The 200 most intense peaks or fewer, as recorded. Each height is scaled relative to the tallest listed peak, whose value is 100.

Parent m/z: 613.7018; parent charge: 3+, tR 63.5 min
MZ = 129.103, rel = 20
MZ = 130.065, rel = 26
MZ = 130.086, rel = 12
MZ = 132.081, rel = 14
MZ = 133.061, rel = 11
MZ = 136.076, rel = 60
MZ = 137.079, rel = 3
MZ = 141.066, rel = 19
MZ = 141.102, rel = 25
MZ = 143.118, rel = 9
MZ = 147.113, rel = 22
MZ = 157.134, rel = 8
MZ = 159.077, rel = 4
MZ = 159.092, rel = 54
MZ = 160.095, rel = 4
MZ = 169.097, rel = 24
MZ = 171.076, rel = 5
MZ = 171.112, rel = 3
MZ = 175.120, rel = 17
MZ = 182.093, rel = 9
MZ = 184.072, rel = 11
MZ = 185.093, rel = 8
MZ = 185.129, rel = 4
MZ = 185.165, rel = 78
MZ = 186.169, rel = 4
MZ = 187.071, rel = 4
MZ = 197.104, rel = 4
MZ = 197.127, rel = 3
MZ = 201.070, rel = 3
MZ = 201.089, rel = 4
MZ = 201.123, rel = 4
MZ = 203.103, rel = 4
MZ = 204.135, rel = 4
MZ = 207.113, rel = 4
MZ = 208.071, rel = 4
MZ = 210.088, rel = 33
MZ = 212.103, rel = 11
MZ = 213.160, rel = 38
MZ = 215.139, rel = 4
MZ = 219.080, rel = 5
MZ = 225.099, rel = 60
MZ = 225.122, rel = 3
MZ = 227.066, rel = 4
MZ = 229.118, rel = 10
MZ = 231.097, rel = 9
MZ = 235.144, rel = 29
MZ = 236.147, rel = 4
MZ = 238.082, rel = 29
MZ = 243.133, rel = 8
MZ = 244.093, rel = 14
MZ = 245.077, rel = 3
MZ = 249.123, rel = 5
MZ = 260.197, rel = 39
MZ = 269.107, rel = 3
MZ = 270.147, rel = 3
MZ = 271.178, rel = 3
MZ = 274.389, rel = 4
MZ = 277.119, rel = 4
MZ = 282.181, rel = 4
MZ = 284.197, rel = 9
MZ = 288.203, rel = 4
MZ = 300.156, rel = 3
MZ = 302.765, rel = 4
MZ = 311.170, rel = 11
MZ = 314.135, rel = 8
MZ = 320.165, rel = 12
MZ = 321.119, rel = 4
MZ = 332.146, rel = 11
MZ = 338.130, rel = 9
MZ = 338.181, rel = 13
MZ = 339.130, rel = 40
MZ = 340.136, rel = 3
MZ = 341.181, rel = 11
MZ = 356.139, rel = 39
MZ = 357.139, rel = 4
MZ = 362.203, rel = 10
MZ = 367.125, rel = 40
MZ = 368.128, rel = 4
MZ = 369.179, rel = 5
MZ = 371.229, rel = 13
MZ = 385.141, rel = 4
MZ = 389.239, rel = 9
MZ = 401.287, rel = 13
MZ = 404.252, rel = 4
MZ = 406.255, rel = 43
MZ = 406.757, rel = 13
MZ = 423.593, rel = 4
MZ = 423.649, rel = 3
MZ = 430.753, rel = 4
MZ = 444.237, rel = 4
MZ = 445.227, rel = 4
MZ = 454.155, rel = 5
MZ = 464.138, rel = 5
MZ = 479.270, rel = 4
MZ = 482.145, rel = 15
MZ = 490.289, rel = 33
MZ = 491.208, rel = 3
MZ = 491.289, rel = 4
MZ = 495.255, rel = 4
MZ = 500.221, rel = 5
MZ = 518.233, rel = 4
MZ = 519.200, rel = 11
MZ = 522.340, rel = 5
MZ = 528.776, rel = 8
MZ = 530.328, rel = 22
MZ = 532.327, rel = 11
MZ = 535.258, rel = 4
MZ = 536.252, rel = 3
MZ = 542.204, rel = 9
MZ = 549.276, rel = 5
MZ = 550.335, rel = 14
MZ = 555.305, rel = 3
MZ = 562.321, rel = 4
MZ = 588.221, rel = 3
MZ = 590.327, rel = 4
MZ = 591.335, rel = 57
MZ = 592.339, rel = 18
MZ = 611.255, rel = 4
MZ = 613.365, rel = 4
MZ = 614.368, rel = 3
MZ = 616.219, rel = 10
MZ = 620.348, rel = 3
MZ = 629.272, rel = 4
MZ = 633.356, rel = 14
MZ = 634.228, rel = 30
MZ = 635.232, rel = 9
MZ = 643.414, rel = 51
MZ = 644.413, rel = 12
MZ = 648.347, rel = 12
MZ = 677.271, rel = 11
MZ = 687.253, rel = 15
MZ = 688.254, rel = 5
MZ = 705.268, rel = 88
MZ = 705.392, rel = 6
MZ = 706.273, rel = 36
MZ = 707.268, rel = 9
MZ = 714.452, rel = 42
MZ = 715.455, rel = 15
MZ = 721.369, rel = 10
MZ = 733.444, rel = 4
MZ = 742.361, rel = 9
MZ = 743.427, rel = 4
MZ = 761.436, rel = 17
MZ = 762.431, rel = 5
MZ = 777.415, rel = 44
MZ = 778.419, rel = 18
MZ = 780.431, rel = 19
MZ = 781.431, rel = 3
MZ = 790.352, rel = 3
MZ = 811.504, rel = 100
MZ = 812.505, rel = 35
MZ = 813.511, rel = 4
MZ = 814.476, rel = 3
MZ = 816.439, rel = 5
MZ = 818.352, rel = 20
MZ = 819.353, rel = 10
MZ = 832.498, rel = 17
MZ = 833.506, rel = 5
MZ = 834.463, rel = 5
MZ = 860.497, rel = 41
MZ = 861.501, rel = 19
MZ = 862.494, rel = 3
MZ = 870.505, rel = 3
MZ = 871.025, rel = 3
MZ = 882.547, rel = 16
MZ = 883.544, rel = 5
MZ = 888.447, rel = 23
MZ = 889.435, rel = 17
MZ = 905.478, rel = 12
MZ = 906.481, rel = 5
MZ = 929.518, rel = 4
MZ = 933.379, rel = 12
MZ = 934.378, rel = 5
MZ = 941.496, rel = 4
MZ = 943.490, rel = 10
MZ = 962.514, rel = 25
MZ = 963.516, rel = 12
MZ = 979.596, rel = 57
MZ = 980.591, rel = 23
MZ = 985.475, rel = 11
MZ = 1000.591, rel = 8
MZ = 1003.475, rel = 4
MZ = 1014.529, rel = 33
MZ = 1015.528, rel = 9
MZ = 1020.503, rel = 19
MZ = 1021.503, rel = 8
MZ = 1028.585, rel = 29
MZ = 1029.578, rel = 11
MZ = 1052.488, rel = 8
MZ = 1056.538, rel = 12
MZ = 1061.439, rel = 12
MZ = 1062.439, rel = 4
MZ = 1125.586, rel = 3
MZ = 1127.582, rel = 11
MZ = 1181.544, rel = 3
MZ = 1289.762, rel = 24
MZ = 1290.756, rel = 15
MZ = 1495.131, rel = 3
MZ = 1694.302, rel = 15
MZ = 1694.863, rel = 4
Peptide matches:
  VLISHPNVPAPALELLR, probability 99%
Molecular formula: C85H143N23O22; Error: +3.1 ppm; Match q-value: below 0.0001; Source protein: Glyoxylate reductase/hydroxypyruvate reductase (CCG31673, Q9VII9); Location: 10-26; Species: Drosophila melanogaster; Neutral mass: 1838.084 Da; Order taken from the database: I3-H5, P6-N7
Annotated peaks: 175.120 -> y1, 185.165 -> a2, 186.169 -> a2 13C, 213.160 -> b2, 271.178 -> y2-NH3, 282.181 -> PAL internal, 288.203 -> y2, 311.170 -> PNV internal, 338.181 -> ISH internal, 401.287 -> y3, 406.255 -> y7 2+, 406.757 -> y7 2+ 13C, 430.753 -> b8 2+, 522.340 -> a5, 530.328 -> y4, 532.327 -> b5-H2O, 550.335 -> b5, 590.327 -> b12-NH3 2+, 643.414 -> y5, 644.413 -> y5 13C, 705.392 -> y13-NH3 2+, 714.452 -> y6, 715.455 -> y6 13C, 743.427 -> b7-H2O, 761.436 -> b7, 811.504 -> y7, 812.505 -> y7 13C, 813.511 -> y7 13C2, 860.497 -> b8, 861.501 -> b8 13C, 870.505 -> y16 2+, 882.547 -> y8, 883.544 -> y8 13C, 979.596 -> y9, 980.591 -> y9 13C, 1000.591 -> a10, 1028.585 -> b10, 1289.762 -> y12, 1290.756 -> y12 13C
Another precursor seems to contribute: SHMYDALDQWTTELK/3 at m/z 613.29, with 147.113 -> y1, 225.099 -> b2, 260.197 -> y2, 356.139 -> b3, 389.239 -> y3, 490.289 -> y4, 519.200 -> b4, 591.335 -> y5, 634.228 -> b5, 705.268 -> b6, 777.415 -> y6, 818.352 -> b7, 905.478 -> y7, 933.379 -> b8, 1020.503 -> y8, 1061.439 -> b9

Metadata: organism=Drosophila melanogaster. Sample details: material: flight muscle. Protein cleavage by trypsin. Instrument = Q Exactive HF; fragmentation = HCD.